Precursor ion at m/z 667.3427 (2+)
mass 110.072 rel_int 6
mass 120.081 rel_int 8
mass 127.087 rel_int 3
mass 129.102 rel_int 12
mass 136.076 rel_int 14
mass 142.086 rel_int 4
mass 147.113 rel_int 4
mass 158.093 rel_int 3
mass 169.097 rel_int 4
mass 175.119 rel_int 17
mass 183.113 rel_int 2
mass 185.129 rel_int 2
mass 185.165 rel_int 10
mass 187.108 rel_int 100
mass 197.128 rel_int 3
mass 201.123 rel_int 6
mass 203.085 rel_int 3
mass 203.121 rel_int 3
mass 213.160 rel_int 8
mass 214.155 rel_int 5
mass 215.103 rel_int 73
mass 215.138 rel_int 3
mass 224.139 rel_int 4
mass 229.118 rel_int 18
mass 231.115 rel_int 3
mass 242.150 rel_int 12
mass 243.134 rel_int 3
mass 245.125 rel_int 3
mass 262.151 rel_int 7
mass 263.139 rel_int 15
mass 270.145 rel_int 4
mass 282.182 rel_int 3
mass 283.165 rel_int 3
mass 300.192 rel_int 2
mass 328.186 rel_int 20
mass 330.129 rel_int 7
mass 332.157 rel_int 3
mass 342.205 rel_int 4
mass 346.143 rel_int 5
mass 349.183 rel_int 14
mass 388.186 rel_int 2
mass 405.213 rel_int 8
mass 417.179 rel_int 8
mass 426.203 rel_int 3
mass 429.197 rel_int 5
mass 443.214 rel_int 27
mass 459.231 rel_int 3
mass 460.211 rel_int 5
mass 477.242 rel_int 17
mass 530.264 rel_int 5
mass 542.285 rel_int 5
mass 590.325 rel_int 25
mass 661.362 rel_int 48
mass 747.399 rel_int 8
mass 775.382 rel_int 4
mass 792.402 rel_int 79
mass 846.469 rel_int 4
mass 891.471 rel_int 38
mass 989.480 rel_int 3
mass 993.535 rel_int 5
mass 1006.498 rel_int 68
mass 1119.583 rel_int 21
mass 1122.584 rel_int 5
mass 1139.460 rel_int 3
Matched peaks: y1 at 175.119; y2 at 262.151; y3 at 349.183; y4 at 477.242; y5 at 590.325; y6 at 661.362; y7 at 792.402; y8 at 891.471; y9 at 1006.498; y10 at 1119.583; b2 at 215.103; b3 at 328.186; b4 at 443.214; b5 at 542.285; y1-NH3 at 158.093; y2-NH3 at 245.125; y3-NH3 at 332.157; y4-H2O at 459.231; y4-NH3 at 460.211; y7-NH3 at 775.382; y9-NH3 at 989.480; a2 at 187.108; a3 at 300.192; internal-AL at 185.129; internal-VI-CO at 185.165; internal-ID-CO at 201.123; internal-MA at 203.085; internal-VM-CO at 203.121; internal-VI at 213.160; internal-LQ-CO at 214.155; internal-ID at 229.118; internal-VM at 231.115; internal-LQ at 242.150; internal-DVM at 346.143; internal-DVMA at 417.179
Peptide call: DVIDVMALQSSR
Posterior probability: 0.99
Calculated mass: 1332.6708 Da | Precursor mass error: +0.1 ppm | Bonds covered: 10 of 11 | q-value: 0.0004 | Protein: Cyclin-Q (LOC118266317, A0A9R0EI75) | Location: 3-14 | Protein's organism: Spodoptera frugiperda | Observed mass: 1332.671 Da

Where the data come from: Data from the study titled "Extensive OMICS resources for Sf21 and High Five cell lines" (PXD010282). Organisms in this study: Spodoptera frugiperda and Trichoplusia ni. Sample details: strain: Sf21; material: cells; extract: tryptic peptides, high pH reversed-phase prefractionated; method: MaxQuant Andromeda peak list, HCD FTMS. enzyme=trypsin. These are deconvoluted peaks, so an ion of higher charge, the precursor included, can appear at its 1+ m/z.